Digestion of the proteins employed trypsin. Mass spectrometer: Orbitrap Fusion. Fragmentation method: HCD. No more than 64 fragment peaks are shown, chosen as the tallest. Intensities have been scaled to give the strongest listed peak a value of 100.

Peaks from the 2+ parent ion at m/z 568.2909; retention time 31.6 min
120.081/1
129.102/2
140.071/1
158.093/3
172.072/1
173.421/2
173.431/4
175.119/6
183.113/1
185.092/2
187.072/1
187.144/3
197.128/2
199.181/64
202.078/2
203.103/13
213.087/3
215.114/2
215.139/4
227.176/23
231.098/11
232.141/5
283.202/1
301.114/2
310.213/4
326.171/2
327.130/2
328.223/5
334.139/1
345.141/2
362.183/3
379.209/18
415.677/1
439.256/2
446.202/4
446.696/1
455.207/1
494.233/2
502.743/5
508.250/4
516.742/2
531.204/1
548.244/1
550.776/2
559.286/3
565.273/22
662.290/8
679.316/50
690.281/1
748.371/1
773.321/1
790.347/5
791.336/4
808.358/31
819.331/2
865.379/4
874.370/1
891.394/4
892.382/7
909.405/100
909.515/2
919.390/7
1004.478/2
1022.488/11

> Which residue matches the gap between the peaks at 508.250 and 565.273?
The step is 57.023; glycine (G) has residue mass 57.021 and matches it.

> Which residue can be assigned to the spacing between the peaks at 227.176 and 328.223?
Subtraction gives 101.047, which matches the residue mass of threonine (T) (101.048).

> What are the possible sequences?
LLTENGEFGR, near certain

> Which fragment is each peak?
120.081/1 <imm(F)>
129.102/2 <?>
140.071/1 <?>
158.093/3 <y1-17>
172.072/1 <int. NG>
173.421/2 <?>
173.431/4 <?>
175.119/6 <y1>
183.113/1 <?>
185.092/2 <?>
187.072/1 <int. GE>
187.144/3 <int. LT-28>
197.128/2 <int. LT-18>
199.181/64 <a2>
202.078/2 <?>
203.103/13 <int. TE-28>
213.087/3 <int. TE-18>
215.114/2 <y2-17>
215.139/4 <int. LT>
227.176/23 <b2>
231.098/11 <int. TE>
232.141/5 <y2>
283.202/1 <?>
301.114/2 <int. ENG>
310.213/4 <b3-18>
326.171/2 <?>
327.130/2 <int. TEN-18>
328.223/5 <b3>
334.139/1 <int. GEF>
345.141/2 <int. TEN>
362.183/3 <y3-17>
379.209/18 <y3>
415.677/1 <?>
439.256/2 <b4-18>
446.202/4 <y8-18(2+)>
446.696/1 <y8-17(2+)>
455.207/1 <y8(2+)>
494.233/2 <?>
502.743/5 <y9-18(2+)>
508.250/4 <y4>
516.742/2 <?>
531.204/1 <?>
548.244/1 <y5-17>
550.776/2 <?>
559.286/3 <p-18(2+)>
565.273/22 <y5>
662.290/8 <y6-17>
679.316/50 <y6>
690.281/1 <?>
748.371/1 <?>
773.321/1 <?>
790.347/5 <y7-18>
791.336/4 <y7-17>
808.358/31 <y7>
819.331/2 <?>
865.379/4 <?>
874.370/1 <?>
891.394/4 <y8-18>
892.382/7 <y8-17>
909.405/100 <y8>
909.515/2 <?>
919.390/7 <?>
1004.478/2 <y9-18>
1022.488/11 <y9>

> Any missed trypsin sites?
None.

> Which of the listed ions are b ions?
b2 and b3.

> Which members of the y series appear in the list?
y1, y2, y3, y4, y5, y6, y7, y8 and y9.